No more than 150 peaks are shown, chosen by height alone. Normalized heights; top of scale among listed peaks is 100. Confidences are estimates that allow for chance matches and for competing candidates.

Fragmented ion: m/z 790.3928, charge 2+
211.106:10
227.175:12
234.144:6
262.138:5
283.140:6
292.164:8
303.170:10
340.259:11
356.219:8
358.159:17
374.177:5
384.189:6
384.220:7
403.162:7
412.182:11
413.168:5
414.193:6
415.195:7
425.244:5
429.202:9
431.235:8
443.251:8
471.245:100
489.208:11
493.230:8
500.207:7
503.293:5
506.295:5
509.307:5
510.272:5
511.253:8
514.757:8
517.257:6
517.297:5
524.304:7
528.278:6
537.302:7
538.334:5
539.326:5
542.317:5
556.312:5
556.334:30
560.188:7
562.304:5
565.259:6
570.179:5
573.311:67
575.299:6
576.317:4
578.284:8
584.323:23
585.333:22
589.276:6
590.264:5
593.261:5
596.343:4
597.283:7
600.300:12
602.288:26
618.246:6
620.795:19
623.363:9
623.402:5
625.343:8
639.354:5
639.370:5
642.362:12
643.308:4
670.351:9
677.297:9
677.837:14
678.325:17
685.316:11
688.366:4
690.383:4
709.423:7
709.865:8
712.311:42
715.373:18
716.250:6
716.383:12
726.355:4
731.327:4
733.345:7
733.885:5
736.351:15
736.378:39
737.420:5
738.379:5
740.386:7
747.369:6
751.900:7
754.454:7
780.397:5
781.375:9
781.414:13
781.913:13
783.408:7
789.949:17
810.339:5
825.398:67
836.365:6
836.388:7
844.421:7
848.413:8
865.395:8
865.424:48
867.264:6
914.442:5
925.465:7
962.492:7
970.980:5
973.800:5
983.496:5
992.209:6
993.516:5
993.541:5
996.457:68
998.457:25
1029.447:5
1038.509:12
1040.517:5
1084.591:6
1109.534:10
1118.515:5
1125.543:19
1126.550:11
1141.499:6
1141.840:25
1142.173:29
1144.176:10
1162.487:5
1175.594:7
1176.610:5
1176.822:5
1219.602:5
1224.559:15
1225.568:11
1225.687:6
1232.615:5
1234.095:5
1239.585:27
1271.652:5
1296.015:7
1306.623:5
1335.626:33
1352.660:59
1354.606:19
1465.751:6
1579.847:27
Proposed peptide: IIEDIMEYGNVQR
Reliability: 0.99
Not ruled out: none
PTMs: none | Chemical formula: C68H110N18O23S | Theoretical neutral mass: 1578.7712 Da | Precursor mass error: -0.1 ppm | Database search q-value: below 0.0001
Peak assignments: 471.245 is b4; 996.457 is y8; 573.311 is y5; 865.424 is y7; 736.378 is y6; 1335.626 is y11-H2O; 556.334 is a5; 584.323 is b5; 715.373 is b6; 358.159 is int. IED; 1224.559 is y10; 227.175 is b2; 716.383 is b6 13C; 1225.568 is y10 13C; 1109.534 is y9; 677.297 is y11²⁺; 781.375 is precursor-H2O²⁺; 356.219 is b3; 443.251 is a4; 844.421 is b7; 374.177 is int. IME
Probable co-eluting peptide: ILLNSNVIDAEYSK [z=2] - 234.144 is y2; 340.259 is b3; 712.311 is y6; 825.398 is y7; 1038.509 is y9; 1125.543 is y10; 1239.585 is y11; 1465.751 is y13

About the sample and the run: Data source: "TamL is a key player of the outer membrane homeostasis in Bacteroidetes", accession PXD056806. Organism: Flavobacterium johnsoniae. The sample: medium: CYE medium. Proteins were subjected to digestion with trypsin. Spectra from timsTOF Pro.